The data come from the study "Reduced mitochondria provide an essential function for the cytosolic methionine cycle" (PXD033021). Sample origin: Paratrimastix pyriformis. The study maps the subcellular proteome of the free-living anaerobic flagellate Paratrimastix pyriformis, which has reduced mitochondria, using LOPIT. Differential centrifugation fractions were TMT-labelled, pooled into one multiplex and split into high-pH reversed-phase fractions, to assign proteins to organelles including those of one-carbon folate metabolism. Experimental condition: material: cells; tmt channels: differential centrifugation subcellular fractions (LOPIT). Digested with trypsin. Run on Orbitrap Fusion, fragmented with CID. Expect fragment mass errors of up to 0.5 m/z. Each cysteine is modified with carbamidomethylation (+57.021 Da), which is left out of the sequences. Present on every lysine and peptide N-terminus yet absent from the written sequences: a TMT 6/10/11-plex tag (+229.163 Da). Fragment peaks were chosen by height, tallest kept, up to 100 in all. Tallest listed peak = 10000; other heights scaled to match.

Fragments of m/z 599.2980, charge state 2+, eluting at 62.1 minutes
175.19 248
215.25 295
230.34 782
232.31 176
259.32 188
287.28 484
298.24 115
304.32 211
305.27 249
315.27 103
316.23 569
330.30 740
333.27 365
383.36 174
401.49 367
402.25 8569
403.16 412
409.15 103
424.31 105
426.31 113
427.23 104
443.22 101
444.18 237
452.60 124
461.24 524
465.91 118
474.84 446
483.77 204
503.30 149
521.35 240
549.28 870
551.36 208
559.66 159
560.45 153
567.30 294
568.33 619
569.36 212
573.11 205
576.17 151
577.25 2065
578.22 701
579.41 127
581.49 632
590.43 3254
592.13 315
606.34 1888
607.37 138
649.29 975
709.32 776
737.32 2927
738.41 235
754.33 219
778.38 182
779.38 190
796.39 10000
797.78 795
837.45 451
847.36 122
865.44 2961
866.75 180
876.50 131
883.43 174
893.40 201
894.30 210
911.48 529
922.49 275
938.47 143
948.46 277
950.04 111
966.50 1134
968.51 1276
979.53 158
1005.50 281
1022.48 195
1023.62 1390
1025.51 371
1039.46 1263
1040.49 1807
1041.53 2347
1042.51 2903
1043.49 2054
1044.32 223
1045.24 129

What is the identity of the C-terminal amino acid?
Arginine, symbol R.

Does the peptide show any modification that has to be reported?
No modifications to list.

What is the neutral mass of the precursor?
In daltons, 1196.581, from (m/z − 1.00728) × 2.

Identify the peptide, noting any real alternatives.
GDFGMQTGR
ID confidence: 99%
Close rivals: none in contention

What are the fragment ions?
[(175.19, "y1"), (287.28, "b1"), (333.27, "y3"), (402.25, "b2"), (403.16, "b2 13C"), (444.18, "y4-NH3"), (461.24, "y4"), (521.35, "a3"), (549.28, "b3"), (590.43, "precursor-H2O++"), (606.34, "b4"), (607.37, "b4 13C"), (649.29, "y6"), (737.32, "b5"), (738.41, "b5 13C"), (796.39, "y7"), (837.45, "a6"), (865.44, "b6"), (893.40, "y8-H2O"), (894.30, "y8-NH3"), (911.48, "y8"), (948.46, "b7-H2O"), (966.50, "b7"), (1005.50, "b8-H2O"), (1023.62, "b8")]

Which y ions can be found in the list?
y1, y3, y4, y6, y7 and y8.

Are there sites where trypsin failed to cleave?
No.